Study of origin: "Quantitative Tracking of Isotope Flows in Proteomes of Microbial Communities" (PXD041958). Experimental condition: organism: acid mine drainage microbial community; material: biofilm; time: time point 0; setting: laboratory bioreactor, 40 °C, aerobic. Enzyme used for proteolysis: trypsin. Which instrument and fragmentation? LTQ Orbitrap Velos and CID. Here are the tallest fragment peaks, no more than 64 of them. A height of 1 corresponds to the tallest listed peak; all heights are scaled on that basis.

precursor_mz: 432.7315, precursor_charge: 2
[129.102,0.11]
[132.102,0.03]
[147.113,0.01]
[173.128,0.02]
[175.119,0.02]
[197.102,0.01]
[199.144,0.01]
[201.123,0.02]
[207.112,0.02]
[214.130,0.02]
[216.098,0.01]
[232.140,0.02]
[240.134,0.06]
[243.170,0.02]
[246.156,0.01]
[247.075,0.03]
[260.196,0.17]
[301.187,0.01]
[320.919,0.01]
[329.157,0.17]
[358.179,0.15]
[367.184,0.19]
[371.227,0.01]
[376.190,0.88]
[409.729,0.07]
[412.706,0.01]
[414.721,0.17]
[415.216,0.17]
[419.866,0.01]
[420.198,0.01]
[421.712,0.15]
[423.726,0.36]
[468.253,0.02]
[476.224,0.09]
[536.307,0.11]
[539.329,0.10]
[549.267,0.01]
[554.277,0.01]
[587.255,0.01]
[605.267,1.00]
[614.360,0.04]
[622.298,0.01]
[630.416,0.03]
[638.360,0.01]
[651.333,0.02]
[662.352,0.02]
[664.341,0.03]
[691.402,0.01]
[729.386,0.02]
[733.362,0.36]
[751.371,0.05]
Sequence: GRDFEKI
How sure: highly likely, 95%
Modified residues: none | Elemental formula: C38H61N11O12 | Share of listed intensity explained: 55% | Cleavages seen: 5 of 6 | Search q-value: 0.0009 | Observed mass: 863.448 Da
Marked peaks: y1 at 132.102 | b2-NH3 at 197.102 | b2 at 214.130 | y2-NH3 at 243.170 | y2 at 260.196 | b3 at 329.157 | b6-H2O++ at 358.179 | b6++ at 367.184 | y3-H2O at 371.227 | parent-H2O++ at 423.726 | b4 at 476.224 | y4 at 536.307 | b5-H2O at 587.255 | b5 at 605.267 | y5 at 651.333 | b6 at 733.362